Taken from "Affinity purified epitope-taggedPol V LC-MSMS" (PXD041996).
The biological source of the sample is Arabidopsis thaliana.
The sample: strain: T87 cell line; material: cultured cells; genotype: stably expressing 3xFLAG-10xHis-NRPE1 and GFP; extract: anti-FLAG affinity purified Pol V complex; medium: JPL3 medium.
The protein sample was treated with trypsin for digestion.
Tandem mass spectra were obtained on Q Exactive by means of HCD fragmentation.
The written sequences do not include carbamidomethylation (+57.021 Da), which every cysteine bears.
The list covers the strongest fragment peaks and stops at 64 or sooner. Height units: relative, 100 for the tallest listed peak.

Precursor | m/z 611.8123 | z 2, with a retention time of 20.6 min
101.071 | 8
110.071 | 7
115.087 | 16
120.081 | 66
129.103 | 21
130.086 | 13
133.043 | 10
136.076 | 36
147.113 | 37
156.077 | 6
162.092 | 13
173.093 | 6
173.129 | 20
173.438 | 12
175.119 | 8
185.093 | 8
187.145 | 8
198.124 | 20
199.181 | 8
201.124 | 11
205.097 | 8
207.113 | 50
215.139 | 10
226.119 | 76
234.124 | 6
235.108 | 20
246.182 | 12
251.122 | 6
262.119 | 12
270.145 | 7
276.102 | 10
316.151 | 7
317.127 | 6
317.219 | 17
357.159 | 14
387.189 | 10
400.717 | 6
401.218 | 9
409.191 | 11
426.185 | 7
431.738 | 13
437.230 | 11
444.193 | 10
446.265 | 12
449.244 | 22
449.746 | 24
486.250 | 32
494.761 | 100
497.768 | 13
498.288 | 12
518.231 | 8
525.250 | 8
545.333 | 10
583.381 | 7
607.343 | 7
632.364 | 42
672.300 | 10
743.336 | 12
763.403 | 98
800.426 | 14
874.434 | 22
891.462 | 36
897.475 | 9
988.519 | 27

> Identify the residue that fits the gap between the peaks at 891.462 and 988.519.
The gap equals 97.057 and corresponds to proline (P), which has a residue mass of 97.053.

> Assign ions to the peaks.
| m/z | ion |
|---|---|
| 101.071 | imm. Q |
| 120.081 | imm. F |
| 129.103 | y(1)-H2O |
| 130.086 | y(1)-NH3 |
| 147.113 | y(1) |
| 185.093 | int(SP) |
| 198.124 | int(PQ-CO) |
| 207.113 | a(2) |
| 226.119 | int(PQ) |
| 235.108 | b(2) |
| 246.182 | y(2) |
| 316.151 | int(SVE) |
| 317.219 | y(3) |
| 357.159 | int(PQM) |
| 387.189 | int(SVEA) |
| 437.230 | y(8)-H2O++ |
| 444.193 | int(SPQM) |
| 446.265 | y(4) |
| 486.250 | y(9)-NH3++ |
| 494.761 | y(9)++ |
| 545.333 | y(5) |
| 632.364 | y(6) |
| 672.300 | int(PQMSVE) |
| 763.403 | y(7) |
| 874.434 | y(8)-NH3 |
| 891.462 | y(8) |
| 988.519 | y(9) |

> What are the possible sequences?
FSPQMSVEAVK
Probability correct: 99%

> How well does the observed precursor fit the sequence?
The error is +3.0 ppm relative to the theoretical m/z of 611.8105.

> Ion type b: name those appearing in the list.
b2.

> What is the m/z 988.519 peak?
The m/z 988.519 peak is y(9), meaning the last 9 residues (PQMSVEAVK), charge 1+.

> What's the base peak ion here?
That peak, m/z 494.761, is y(9)++: the last 9 residues (PQMSVEAVK), charge 2+.